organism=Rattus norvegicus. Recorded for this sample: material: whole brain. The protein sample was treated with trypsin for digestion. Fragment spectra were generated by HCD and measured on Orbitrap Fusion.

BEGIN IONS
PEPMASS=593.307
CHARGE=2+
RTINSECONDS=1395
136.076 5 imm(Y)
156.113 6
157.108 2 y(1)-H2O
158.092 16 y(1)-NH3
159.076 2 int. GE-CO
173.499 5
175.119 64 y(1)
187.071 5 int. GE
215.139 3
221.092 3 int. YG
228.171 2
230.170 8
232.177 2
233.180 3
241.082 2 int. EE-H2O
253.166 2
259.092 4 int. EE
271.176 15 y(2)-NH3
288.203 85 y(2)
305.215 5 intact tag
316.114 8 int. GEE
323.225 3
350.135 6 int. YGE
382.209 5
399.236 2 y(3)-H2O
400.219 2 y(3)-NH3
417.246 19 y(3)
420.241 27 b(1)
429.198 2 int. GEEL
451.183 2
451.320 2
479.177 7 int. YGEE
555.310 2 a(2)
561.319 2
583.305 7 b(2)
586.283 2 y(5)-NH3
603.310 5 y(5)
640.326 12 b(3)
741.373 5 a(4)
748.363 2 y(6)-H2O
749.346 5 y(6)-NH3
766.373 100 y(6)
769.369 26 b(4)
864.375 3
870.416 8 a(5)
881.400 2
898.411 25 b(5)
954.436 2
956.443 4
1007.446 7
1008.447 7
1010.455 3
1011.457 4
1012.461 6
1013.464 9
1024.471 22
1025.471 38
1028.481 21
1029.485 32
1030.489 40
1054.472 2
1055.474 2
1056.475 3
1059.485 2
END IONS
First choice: [TMTpro]-DYGEELR
ID confidence: firm
Formula: C45[13C]7H81N11[15N]2O18
Intensity explained: 65%
Bonds covered: 6 of 6
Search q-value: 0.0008